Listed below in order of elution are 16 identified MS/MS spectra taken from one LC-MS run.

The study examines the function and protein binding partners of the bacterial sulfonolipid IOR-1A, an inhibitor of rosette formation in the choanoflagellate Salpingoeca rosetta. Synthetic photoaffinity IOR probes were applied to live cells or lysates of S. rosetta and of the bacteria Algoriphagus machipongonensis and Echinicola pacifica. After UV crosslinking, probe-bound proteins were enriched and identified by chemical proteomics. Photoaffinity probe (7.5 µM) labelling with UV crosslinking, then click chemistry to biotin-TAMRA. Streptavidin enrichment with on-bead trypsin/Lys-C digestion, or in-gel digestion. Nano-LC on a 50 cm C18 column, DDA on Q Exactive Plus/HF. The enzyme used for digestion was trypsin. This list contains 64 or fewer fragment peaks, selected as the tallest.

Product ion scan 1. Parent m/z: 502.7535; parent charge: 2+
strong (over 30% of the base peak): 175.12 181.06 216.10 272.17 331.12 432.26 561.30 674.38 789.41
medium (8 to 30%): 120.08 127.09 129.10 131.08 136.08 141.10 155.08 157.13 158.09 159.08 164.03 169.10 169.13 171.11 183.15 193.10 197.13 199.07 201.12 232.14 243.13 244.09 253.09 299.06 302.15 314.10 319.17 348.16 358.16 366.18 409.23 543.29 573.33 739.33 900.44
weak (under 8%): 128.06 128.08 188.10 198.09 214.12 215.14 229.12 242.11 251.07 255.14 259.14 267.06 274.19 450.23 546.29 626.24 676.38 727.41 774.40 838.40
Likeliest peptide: SQDIELSGR
Conf.: 0.99
Other possibilities: -
Mods: none
Calculated monoisotopic mass: 1003.4934 Da
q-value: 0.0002
Organism: Salpingoeca rosetta
Order not shown by the fragments: S1-Q2
Ion assignments:
175.12: y1+
232.14: y2+
319.17: y3+
432.26: y4+
561.30: y5+
674.38: y6+
789.41: y7+
216.10: b2+
331.12: b3+
158.09: y1-NH3+
302.15: y3-NH3+
543.29: y5-H2O+
900.44: y8-NH3+
450.23: y8-H2O++
198.09: b2-H2O+
199.07: b2-NH3+
314.10: b3-NH3+
188.10: a2+
201.12: internal LS
215.14: internal IE-CO
229.12: internal DI
243.13: internal IE
244.09: internal QD
358.16: internal DIE

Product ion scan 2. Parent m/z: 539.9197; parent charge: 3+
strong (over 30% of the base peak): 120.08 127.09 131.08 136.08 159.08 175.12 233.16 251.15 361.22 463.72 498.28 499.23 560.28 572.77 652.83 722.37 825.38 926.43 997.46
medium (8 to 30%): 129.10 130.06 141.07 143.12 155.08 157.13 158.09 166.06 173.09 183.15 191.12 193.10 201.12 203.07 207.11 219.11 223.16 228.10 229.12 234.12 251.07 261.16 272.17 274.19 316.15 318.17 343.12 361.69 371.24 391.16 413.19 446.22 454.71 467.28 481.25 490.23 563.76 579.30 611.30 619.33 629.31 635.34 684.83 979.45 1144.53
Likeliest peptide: GTSDLFATCSHHSVR
Conf.: 0.90
Other possibilities: -
Organism: Salpingoeca rosetta
Ion assignments:
175.12: y1+
274.19: y2+
361.22: y3+
498.28: y4+
635.34: y5+
318.17: y5++
722.37: y6+
361.69: y6++
825.38: y7+
413.19: y7++
926.43: y8+
463.72: y8++
997.46: y9+
499.23: y9++
1144.53: y10+
572.77: y10++
629.31: y11++
159.08: b2+
158.09: y1-NH3+
481.25: y4-NH3+
454.71: y8-H2O++
979.45: y9-H2O+
490.23: y9-H2O++
563.76: y10-H2O++
141.07: b2-H2O+
228.10: b3-H2O+
343.12: b4-H2O+
131.08: a2+
155.08: internal AT-H2O
173.09: internal AT
191.12: internal FA-CO
201.12: internal DL-CO
203.07: internal SD
219.11: internal FA
229.12: internal DL
233.16: internal LF-CO
261.16: internal LF
316.15: internal SDL
120.08: Imm-F

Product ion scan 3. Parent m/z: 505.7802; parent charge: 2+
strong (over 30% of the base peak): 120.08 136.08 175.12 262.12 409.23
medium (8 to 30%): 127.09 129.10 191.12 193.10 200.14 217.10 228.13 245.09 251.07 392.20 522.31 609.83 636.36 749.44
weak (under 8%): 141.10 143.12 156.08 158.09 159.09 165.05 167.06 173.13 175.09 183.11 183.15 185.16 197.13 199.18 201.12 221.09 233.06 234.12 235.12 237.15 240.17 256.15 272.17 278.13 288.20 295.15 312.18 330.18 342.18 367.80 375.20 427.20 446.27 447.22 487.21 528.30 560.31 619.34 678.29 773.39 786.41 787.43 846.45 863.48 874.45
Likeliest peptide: FNLNIPHR
Conf.: 0.99
Other possibilities: -
Mods: none
Calculated monoisotopic mass: 1009.5457 Da
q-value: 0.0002
Organism: Salpingoeca rosetta
Order not shown by the fragments: none
Ion assignments:
175.12: y1+
312.18: y2+
409.23: y3+
522.31: y4+
636.36: y5+
749.44: y6+
863.48: y7+
262.12: b2+
375.20: b3+
158.09: y1-NH3+
295.15: y2-NH3+
392.20: y3-NH3+
619.34: y5-NH3+
245.09: b2-NH3+
234.12: a2+
200.14: internal NL-CO
228.13: internal NL
235.12: internal PH
342.18: internal NLN
120.08: Imm-F

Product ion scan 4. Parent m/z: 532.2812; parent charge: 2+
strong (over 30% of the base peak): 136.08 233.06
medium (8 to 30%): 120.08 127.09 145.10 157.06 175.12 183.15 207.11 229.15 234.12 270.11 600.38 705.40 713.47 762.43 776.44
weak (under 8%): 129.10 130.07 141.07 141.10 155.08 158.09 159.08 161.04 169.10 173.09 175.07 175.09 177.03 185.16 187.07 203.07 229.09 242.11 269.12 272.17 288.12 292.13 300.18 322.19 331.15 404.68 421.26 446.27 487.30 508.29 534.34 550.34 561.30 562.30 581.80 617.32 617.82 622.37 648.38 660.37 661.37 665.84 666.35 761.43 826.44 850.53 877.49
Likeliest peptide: ADTAGNLVFR
Conf.: 0.99
Other possibilities: -
Mods: none
Calculated monoisotopic mass: 1062.5458 Da
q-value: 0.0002
Organism: Salpingoeca rosetta
Order not shown by the fragments: A1-D2
Ion assignments:
175.12: y1+
322.19: y2+
421.26: y3+
534.34: y4+
648.38: y5+
705.40: y6+
776.44: y7+
877.49: y8+
187.07: b2+
288.12: b3+
158.09: y1-NH3+
270.11: b3-H2O+
159.08: a2+
120.08: Imm-F

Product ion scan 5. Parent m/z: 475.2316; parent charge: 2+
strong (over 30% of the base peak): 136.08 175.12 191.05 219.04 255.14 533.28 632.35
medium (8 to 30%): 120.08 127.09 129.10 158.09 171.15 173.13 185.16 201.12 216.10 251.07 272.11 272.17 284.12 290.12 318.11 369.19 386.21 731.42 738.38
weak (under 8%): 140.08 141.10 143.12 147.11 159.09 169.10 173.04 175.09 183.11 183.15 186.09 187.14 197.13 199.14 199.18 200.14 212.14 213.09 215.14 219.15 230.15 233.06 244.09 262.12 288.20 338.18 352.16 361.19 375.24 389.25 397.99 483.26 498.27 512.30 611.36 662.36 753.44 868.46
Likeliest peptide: DCVVFNPR
Conf.: 0.90
Other possibilities: -
Organism: Salpingoeca rosetta
Ion assignments:
175.12: y1+
272.17: y2+
386.21: y3+
533.28: y4+
632.35: y5+
731.42: y6+
219.04: b2+
318.11: b3+
158.09: y1-NH3+
255.14: y2-NH3+
369.19: y3-NH3+
191.05: a2+
290.12: a3+
171.15: internal VV-CO
199.14: internal VV
262.12: internal FN
361.19: internal VFN
120.08: Imm-F

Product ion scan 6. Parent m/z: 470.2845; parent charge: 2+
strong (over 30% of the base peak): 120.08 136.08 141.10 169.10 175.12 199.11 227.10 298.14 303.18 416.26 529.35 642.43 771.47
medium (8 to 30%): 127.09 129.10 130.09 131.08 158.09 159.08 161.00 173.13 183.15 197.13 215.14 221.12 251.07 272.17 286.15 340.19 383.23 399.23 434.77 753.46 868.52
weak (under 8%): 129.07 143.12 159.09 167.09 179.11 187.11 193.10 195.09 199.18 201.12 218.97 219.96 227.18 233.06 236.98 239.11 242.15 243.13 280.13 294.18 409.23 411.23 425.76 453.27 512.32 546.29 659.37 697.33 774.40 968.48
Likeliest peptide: APEILLGAR
Conf.: 0.99
Other possibilities: -
Mods: none
Calculated monoisotopic mass: 938.5549 Da
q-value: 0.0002
Organism: Salpingoeca rosetta
Order not shown by the fragments: G7-A8
Ion assignments:
175.12: y1+
303.18: y3+
416.26: y4+
529.35: y5+
642.43: y6+
771.47: y7+
434.77: y8++
169.10: b2+
298.14: b3+
411.23: b4+
158.09: y1-NH3+
286.15: y3-NH3+
399.23: y4-NH3+
512.32: y5-NH3+
753.46: y7-H2O+
425.76: y8-H2O++
280.13: b3-H2O+
141.10: a2+
383.23: a4+
129.07: internal GA
199.11: internal PE-CO
199.18: internal IL-CO
215.14: internal EI-CO
227.10: internal PE
227.18: internal IL
242.15: internal LGA
243.13: internal EI
340.19: internal PEI
453.27: internal PEIL

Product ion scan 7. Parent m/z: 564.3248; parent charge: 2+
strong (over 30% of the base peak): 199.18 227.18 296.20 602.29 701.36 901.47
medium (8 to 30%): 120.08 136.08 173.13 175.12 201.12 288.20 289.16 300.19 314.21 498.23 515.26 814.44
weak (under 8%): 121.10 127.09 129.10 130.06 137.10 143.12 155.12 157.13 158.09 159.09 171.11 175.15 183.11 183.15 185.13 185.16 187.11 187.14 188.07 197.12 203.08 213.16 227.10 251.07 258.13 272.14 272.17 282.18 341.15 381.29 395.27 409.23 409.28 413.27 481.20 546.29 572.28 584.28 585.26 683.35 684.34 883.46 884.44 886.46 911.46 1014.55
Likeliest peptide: LLSLVSPENR
Conf.: 0.99
Other possibilities: -
Mods: none
Calculated monoisotopic mass: 1126.6346 Da
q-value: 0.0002
Organism: Salpingoeca rosetta
Order not shown by the fragments: P7-E8
Ion assignments:
175.12: y1+
289.16: y2+
515.26: y4+
602.29: y5+
701.36: y6+
814.44: y7+
901.47: y8+
1014.55: y9+
227.18: b2+
314.21: b3+
158.09: y1-NH3+
272.14: y2-NH3+
498.23: y4-NH3+
584.28: y5-H2O+
585.26: y5-NH3+
683.35: y6-H2O+
883.46: y8-H2O+
884.44: y8-NH3+
296.20: b3-H2O+
409.28: b4-H2O+
199.18: a2+
173.13: internal LS-CO
183.11: internal LS-H2O
185.16: internal LV-CO
187.11: internal VS
201.12: internal LS
213.16: internal LV
227.10: internal PE
282.18: internal SLV-H2O
300.19: internal SLV
341.15: internal PEN
413.27: internal LSLV

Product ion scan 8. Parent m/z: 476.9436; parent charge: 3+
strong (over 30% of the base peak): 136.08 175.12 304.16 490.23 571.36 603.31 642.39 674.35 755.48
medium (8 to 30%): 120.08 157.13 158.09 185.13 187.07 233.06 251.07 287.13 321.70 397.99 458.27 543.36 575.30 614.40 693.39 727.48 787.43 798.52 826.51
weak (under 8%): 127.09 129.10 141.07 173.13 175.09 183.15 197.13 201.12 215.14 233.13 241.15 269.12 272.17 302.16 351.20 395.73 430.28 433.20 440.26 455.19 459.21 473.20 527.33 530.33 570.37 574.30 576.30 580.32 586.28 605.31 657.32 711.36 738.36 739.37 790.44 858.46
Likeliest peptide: RLSTIALALGEER
Conf.: 0.99
Other possibilities: -
Mods: none
Calculated monoisotopic mass: 1427.8096 Da
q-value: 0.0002
Organism: Salpingoeca rosetta
Order not shown by the fragments: R1-L2, S3-T4
Ion assignments:
175.12: y1+
304.16: y2+
433.20: y3+
490.23: y4+
603.31: y5+
302.16: y5++
674.35: y6+
787.43: y7+
858.46: y8+
580.32: y11++
458.27: b4+
571.36: b5+
642.39: b6+
321.70: b6++
755.48: b7+
826.51: b8+
158.09: y1-NH3+
287.13: y2-NH3+
473.20: y4-NH3+
586.28: y5-NH3+
657.32: y6-NH3+
127.09: b2-NH3++
440.26: b4-H2O+
430.28: a4+
543.36: a5+
614.40: a6+
727.48: a7+
798.52: a8+
157.13: internal IA-CO
173.13: internal LS-CO
185.13: internal IA
187.07: internal GE
197.13: internal TI-H2O
201.12: internal LS
215.14: internal TI

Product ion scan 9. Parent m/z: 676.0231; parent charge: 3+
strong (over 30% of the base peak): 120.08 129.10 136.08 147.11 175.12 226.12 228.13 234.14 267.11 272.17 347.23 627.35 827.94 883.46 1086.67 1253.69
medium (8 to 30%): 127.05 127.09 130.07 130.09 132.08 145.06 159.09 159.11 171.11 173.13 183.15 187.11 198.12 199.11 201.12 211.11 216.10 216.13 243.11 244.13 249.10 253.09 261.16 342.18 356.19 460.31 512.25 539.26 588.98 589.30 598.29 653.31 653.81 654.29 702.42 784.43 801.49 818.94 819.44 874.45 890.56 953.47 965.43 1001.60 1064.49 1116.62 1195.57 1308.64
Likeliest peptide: GSVQSGTGVHDSIVNQLLSK
Conf.: 0.99
Other possibilities: -
Mods: none
Calculated monoisotopic mass: 2025.0491 Da
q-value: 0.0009
Organism: Salpingoeca rosetta
Order not shown by the fragments: G1-S2, G6-V9, S12-I13, N15-Q16
Ion assignments:
147.11: y1+
234.14: y2+
347.23: y3+
460.31: y4+
702.42: y6+
801.49: y7+
1001.60: y9+
1116.62: y10+
1253.69: y11+
627.35: y11++
784.43: y15++
827.94: y16++
145.06: b2+
244.13: b3+
129.10: y1-H2O+
130.09: y1-NH3+
818.94: y16-H2O++
883.46: y17-NH3++
127.05: b2-H2O+
226.12: b3-H2O+
216.13: a3+
159.11: internal SV-CO
173.13: internal SI-CO
187.11: internal SV
201.12: internal SI
216.10: internal QS
228.13: internal VQ
243.11: internal NQ
253.09: internal HD
342.18: internal VNQ
356.19: internal NQL
819.44: y16-H2O++ isotope

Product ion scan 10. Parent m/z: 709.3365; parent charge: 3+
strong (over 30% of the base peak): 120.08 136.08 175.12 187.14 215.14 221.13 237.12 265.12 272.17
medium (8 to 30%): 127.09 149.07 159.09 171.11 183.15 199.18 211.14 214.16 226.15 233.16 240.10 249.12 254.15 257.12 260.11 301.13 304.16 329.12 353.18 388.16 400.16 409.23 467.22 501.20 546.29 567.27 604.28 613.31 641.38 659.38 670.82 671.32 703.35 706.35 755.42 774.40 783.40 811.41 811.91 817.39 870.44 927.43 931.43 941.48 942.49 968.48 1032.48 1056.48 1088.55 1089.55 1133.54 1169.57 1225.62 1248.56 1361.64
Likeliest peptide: TYMQQLIDTTNNVHYER
Conf.: 0.99
Other possibilities: -
Mods: none
Calculated monoisotopic mass: 2124.9899 Da
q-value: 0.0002
Organism: Salpingoeca rosetta
Order not shown by the fragments: T1-Y2, M3-L6
Ion assignments:
175.12: y1+
304.16: y2+
467.22: y3+
604.28: y4+
703.35: y5+
817.39: y6+
931.43: y7+
1032.48: y8+
1133.54: y9+
567.27: y9++
1248.56: y10+
1361.64: y11+
265.12: b2+
237.12: a2+
388.16: internal MQQ
136.08: Imm-Y

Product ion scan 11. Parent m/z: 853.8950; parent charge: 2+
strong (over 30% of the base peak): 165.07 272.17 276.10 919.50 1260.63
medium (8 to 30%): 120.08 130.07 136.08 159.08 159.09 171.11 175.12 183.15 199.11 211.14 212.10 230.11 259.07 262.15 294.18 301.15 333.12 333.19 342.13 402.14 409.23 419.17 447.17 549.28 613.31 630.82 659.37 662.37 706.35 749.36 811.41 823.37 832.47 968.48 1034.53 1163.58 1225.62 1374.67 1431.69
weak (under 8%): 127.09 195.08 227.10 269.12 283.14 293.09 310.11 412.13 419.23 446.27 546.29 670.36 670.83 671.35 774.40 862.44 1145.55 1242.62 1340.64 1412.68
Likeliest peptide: M[+15.9949]QGNPEDSGLLCLASR
Conf.: 0.90
Other possibilities: -
Organism: Salpingoeca rosetta
Ion assignments:
175.12: y1+
262.15: y2+
333.19: y3+
446.27: y4+
549.28: y5+
662.37: y6+
832.47: y8+
919.50: y9+
1034.53: y10+
1163.58: y11+
1260.63: y12+
630.82: y12++
1374.67: y13+
1431.69: y14+
276.10: b2+
333.12: b3+
447.17: b4+
1145.55: y11-H2O+
1242.62: y12-H2O+
212.10: b2-CH4SO+
259.07: b2-NH3+
269.12: b3-CH4SO+
419.17: a4+
159.08: internal AS
171.11: internal GL
199.11: internal PE-CO
227.10: internal PE
342.13: internal PED

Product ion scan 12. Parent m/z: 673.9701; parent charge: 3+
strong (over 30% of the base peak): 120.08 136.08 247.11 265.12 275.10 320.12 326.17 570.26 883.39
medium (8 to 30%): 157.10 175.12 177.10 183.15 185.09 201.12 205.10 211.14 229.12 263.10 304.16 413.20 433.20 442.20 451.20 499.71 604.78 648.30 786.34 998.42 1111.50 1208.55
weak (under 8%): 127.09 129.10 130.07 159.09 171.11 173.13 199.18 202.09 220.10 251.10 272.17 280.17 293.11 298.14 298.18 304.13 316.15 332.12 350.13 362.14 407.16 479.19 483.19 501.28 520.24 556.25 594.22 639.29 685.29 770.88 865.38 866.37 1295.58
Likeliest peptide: EYGFDLSPLDPTDHEER
Conf.: 0.99
Other possibilities: -
Mods: none
Calculated monoisotopic mass: 2018.8858 Da
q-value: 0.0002
Organism: Salpingoeca rosetta
Order not shown by the fragments: E1-Y2, F4-L6
Ion assignments:
175.12: y1+
304.16: y2+
433.20: y3+
570.26: y4+
685.29: y5+
786.34: y6+
883.39: y7+
442.20: y7++
998.42: y8+
499.71: y8++
1111.50: y9+
556.25: y9++
1208.55: y10+
604.78: y10++
1295.58: y11+
648.30: y11++
293.11: b2+
350.13: b3+
865.38: y7-H2O+
866.37: y7-NH3+
639.29: y11-H2O++
275.10: b2-H2O+
332.12: b3-H2O+
479.19: b4-H2O+
594.22: b5-H2O+
265.12: a2+
157.10: internal SP-CO
173.13: internal LS-CO
177.10: internal GF-CO
183.15: internal PL-CO
185.09: internal SP
201.12: internal LS
205.10: internal GF
211.14: internal PL
229.12: internal DL
263.10: internal FD
280.17: internal LSP-H2O
298.14: internal DLS-H2O
298.18: internal LSP
316.15: internal DLS
320.12: internal GFD
326.17: internal PLD
413.20: internal DLSP
451.20: internal PTDH
483.19: internal YGFD
120.08: Imm-F
136.08: Imm-Y

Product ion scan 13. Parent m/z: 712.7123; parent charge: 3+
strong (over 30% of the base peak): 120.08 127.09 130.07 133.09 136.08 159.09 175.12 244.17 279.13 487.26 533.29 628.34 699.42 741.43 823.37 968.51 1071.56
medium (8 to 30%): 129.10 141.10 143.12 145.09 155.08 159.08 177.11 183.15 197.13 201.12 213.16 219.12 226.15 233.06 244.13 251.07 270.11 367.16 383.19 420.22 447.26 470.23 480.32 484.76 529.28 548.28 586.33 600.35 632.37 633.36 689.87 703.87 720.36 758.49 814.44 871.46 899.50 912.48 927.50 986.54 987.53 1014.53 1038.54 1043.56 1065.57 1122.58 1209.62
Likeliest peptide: SRDGLVLWSGPPGDIVPTNR
Conf.: 0.99
Other possibilities: -
Mods: none
Calculated monoisotopic mass: 2135.1124 Da
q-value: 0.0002
Organism: Salpingoeca rosetta
Order not shown by the fragments: S1-L5, P17-T18
Ion assignments:
175.12: y1+
145.09: y2++
487.26: y4+
244.13: y4++
586.33: y5+
699.42: y6+
814.44: y7+
871.46: y8+
968.51: y9+
484.76: y9++
1065.57: y10+
533.29: y10++
1122.58: y11+
1209.62: y12+
529.28: b5+
628.34: b6+
741.43: b7+
927.50: b8+
1014.53: b9+
1071.56: b10+
470.23: y4-NH3+
600.35: a6+
899.50: a8+
986.54: a9+
1043.56: a10+
127.09: internal GP-CO
155.08: internal GP
197.13: internal VP
213.16: internal LV
270.11: internal PGD
367.16: internal PPGD
383.19: internal PGDI
159.09: Imm-W

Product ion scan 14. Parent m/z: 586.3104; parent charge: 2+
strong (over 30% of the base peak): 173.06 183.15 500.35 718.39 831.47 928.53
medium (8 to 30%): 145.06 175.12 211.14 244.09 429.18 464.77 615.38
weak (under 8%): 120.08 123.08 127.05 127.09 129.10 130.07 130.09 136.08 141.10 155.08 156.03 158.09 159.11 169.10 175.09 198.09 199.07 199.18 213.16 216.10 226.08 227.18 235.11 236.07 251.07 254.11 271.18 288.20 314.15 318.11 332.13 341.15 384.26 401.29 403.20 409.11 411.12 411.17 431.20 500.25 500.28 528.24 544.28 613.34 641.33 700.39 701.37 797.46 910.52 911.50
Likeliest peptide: DGAPICDVLLR
Conf.: 0.90
Other possibilities: -
Organism: Salpingoeca rosetta
Ion assignments:
175.12: y1+
288.20: y2+
401.29: y3+
500.35: y4+
615.38: y5+
718.39: y6+
831.47: y7+
928.53: y8+
464.77: y8++
173.06: b2+
244.09: b3+
341.15: b4+
158.09: y1-NH3+
271.18: y2-NH3+
384.26: y3-NH3+
701.37: y6-NH3+
910.52: y8-H2O+
911.50: y8-NH3+
226.08: b3-H2O+
145.06: a2+
216.10: a3+
141.10: internal AP-CO
169.10: internal AP
183.15: internal PI-CO
199.18: internal LL-CO
211.14: internal PI
213.16: internal VL
227.18: internal LL
314.15: internal PIC
318.11: internal CDV
332.13: internal ICD
429.18: internal PICD
431.20: internal ICDV
641.33: internal PICDVL

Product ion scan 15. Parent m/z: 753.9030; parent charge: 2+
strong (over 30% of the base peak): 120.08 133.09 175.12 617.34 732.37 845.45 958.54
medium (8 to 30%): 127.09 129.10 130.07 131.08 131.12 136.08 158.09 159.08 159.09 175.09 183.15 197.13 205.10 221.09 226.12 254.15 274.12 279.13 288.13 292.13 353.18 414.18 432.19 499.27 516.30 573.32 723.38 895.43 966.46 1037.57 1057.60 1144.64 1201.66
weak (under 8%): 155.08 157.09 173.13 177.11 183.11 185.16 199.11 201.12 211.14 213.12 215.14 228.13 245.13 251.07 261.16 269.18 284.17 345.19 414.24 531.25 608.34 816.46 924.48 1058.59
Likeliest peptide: SAFGSVLLDTPLMR
Conf.: 0.99
Other possibilities: -
Mods: none
Calculated monoisotopic mass: 1505.7912 Da
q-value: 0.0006
Organism: Salpingoeca rosetta
Order not shown by the fragments: S1-A2, F3-G4, P11-L12
Ion assignments:
175.12: y1+
516.30: y4+
617.34: y5+
732.37: y6+
845.45: y7+
958.54: y8+
1057.60: y9+
1144.64: y10+
159.08: b2+
1201.66: b12+
158.09: y1-NH3+
499.27: y4-NH3+
288.13: b3-H2O+
432.19: b5-H2O+
531.25: b6-H2O+
131.08: a2+
183.15: internal PL-CO
199.11: internal TP
205.10: internal FG
211.14: internal PL
274.12: internal FGS-H2O
292.13: internal FGS
120.08: Imm-F

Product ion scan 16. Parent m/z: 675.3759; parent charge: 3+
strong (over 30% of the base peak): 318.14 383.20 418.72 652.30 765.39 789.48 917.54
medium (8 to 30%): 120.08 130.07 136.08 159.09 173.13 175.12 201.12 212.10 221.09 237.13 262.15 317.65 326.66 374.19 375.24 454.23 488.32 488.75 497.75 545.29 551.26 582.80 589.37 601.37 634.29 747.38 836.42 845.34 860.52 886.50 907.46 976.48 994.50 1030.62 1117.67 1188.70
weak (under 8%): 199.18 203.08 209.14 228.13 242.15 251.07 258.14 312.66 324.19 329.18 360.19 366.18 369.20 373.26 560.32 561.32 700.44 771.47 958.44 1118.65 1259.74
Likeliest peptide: HVEANTIAASLGALSTIISR
Conf.: 0.99
Other possibilities: -
Mods: none
Calculated monoisotopic mass: 2023.1062 Da
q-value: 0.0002
Organism: Salpingoeca rosetta
Order not shown by the fragments: H1-V2, A4-N5, L14-S15
Ion assignments:
175.12: y1+
262.15: y2+
375.24: y3+
488.32: y4+
589.37: y5+
789.48: y7+
860.52: y8+
917.54: y9+
1030.62: y10+
1117.67: y11+
1188.70: y12+
1259.74: y13+
237.13: b2+
366.18: b3+
551.26: b5+
652.30: b6+
326.66: b6++
765.39: b7+
383.20: b7++
836.42: b8+
418.72: b8++
907.46: b9+
454.23: b9++
994.50: b10+
497.75: b10++
582.80: b12++
771.47: y7-H2O+
634.29: b6-H2O+
317.65: b6-H2O++
318.14: b6-NH3++
747.38: b7-H2O+
374.19: b7-H2O++
976.48: b10-H2O+
488.75: b10-H2O++
545.29: b11-H2O++
209.14: a2+
173.13: internal SL-CO
201.12: internal SL
242.15: internal LGA
258.14: internal SLG
329.18: internal NTI